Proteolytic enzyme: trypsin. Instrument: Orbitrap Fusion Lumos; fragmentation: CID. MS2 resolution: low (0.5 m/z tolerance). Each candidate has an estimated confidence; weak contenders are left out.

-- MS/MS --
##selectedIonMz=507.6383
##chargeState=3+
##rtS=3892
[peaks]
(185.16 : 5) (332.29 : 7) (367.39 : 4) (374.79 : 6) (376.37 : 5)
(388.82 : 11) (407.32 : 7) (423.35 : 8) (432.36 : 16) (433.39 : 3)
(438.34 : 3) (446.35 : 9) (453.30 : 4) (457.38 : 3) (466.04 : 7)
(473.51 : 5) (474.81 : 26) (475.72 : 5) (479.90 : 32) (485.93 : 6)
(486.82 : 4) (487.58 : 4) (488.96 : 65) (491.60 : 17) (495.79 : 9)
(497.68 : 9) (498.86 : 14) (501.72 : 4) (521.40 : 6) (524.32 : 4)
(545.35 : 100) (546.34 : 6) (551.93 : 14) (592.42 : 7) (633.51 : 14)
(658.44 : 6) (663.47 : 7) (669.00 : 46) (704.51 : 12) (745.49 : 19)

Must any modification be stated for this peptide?
Yes; a TMT 6/10/11-plex tag on K5.

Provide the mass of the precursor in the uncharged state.
1519.893 Da = 3 × (m/z − 1.00728).

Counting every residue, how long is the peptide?
Peptide length = 11 residues.

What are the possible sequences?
{"IAAYK[+229.1629]SILQER": 0.99}

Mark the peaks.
{"545.35": "y4", "488.96": "b7++", "669.00": "y9++", "479.90": "b7-H2O++", "745.49": "y6", "432.36": "y3 or b6++", "633.51": "y8++", "551.93": "y7++", "704.51": "y10++", "388.82": "b5++", "446.35": "y9+++", "423.35": "b6-H2O++", "658.44": "y5", "546.34": "y4 iso1", "185.16": "b2"}

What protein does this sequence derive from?
X-ray repair cross-complementing protein 5 (XRCC5, P13010), residues 261 to 271.

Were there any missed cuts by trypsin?
Missed after K5; count 1.